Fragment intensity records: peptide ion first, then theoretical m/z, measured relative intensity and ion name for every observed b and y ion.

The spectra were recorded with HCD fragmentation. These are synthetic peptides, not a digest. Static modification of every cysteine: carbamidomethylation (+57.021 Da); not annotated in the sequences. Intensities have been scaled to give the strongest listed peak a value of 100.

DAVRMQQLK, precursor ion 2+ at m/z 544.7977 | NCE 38
(147.113, 64) y1+
(187.071, 41) b2+
(260.197, 27) y2+
(286.140, 9) b3+
(287.144, 2) b5++
(351.174, 13) b6++
(388.255, 3) y3+
(402.231, 1) y6++
(415.203, 6) b7++
(442.241, 29) b4+
(451.766, 2) y7++
(487.284, 20) y8++
(573.281, 25) b5+
(647.354, 8) y5+
(701.340, 99) b6+
(803.456, 7) y6+
(829.398, 100) b7+
(902.524, 6) y7+
(942.483, 15) b8+

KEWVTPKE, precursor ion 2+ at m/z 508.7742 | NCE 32
(148.060, 13) y1+
(258.145, 14) b2+
(276.155, 24) y2+
(373.208, 100) y3+
(474.256, 38) y4+
(543.293, 16) b4+
(573.324, 9) y5+
(644.340, 33) b5+
(741.393, 11) b6+
(759.404, 43) y6+
(888.446, 35) y7+

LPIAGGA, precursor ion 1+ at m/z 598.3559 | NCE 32
(147.076, 7) y2+
(204.098, 7) y3+
(211.144, 100) b2+
(275.135, 17) y4+
(324.228, 43) b3+
(388.219, 7) y5+
(395.265, 47) b4+
(452.287, 13) b5+
(485.272, 61) y6+
(509.308, 5) b6+

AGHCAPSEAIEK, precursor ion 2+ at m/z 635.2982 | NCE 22
(147.113, 4) y1+
(266.125, 24) b3+
(276.155, 8) y2+
(389.239, 2) y3+
(426.155, 17) b4+
(441.182, 3) b9++
(460.277, 4) y4+
(497.193, 21) b5+
(497.724, 2) b10++
(562.245, 3) b11++
(571.269, 100) y10++
(599.780, 7) y11++
(773.404, 27) y7+
(810.320, 4) b8+
(844.441, 22) y8+
(881.357, 5) b9+
(994.441, 9) b10+
(1004.472, 28) y9+
(1123.484, 6) b11+

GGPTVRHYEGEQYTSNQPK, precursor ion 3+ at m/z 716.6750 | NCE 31
(147.113, 21) y1+
(244.166, 84) y2+
(353.193, 18) b7++
(434.725, 44) b8++
(499.246, 65) b9++
(527.757, 21) b10++
(568.320, 11) b6+
(573.299, 32) y5+
(592.278, 65) b11++
(656.307, 100) b12++
(674.347, 61) y6+
(705.379, 29) b7+
(737.839, 24) b13++
(837.410, 74) y7+
(868.442, 11) b8+
(868.903, 11) y14++
(918.437, 13) y15++
(952.930, 15) b17++
(965.469, 29) y8+
(968.961, 19) y16++
(997.485, 23) b9+
(1151.533, 34) y10+
(1183.549, 32) b11+

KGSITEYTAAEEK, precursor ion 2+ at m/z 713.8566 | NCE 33
(147.113, 83) y1+
(186.124, 34) b2+
(273.156, 21) b3+
(276.155, 100) y2+
(386.240, 29) b4+
(405.198, 33) y3+
(406.195, 3) y7++
(440.724, 7) b8++
(476.235, 53) y4+
(487.287, 10) b5+
(511.761, 3) b10++
(547.272, 38) y5+
(576.283, 3) b11++
(616.330, 21) b6+
(648.320, 41) y6+
(779.393, 21) b7+
(811.383, 45) y7+
(880.441, 17) b8+
(940.426, 31) y8+
(951.478, 29) b9+
(1022.515, 33) b10+
(1041.474, 71) y9+
(1151.558, 36) b11+
(1154.558, 14) y10+
(1241.590, 19) y11+
(1280.600, 22) b12+
(1298.611, 52) y12+

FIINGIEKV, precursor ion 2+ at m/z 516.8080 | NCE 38
(118.086, 18) y1+
(246.181, 91) y2+
(261.160, 91) b2+
(375.224, 58) y3+
(488.308, 13) y4+
(545.329, 44) y5+
(659.372, 55) y6+
(772.456, 100) y7+
(885.540, 11) y8+